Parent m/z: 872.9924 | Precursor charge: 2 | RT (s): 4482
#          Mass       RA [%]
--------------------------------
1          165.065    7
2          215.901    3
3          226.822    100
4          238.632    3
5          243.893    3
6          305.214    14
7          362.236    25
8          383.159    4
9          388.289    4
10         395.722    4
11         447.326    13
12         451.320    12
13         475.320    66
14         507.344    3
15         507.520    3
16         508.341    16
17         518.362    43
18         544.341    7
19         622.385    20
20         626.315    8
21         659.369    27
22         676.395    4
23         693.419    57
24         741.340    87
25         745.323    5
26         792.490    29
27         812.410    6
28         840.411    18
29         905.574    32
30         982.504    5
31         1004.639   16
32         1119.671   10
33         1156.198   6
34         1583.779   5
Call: (+304.21)-GIC(+47.98)DVLVANGK(+304.21) [very likely]
Mods: a TMTpro tag on the N-terminus, trioxidation on C3 and a TMTpro tag on K11
Elemental formula: C62[13C]14H131N15[15N]4O24S
Calculated mass: 1743.9686 Da
Matched intensity: 65%
Stretches of unproven order: none
Interpreted peaks:
* 305.214 = whole tag
* 362.236 = b1
* 447.326 = a2
* 451.320 = y1
* 475.320 = b2
* 508.341 = y2
* 622.385 = y3
* 626.315 = b3
* 676.395 = y4-NH3
* 693.419 = y4
* 741.340 = b4
* 792.490 = y5
* 812.410 = a5
* 840.411 = b5
* 905.574 = y6
* 1004.639 = y7
* 1119.671 = y8

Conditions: Proteolysis was carried out with trypsin. MS used: Orbitrap Fusion Lumos.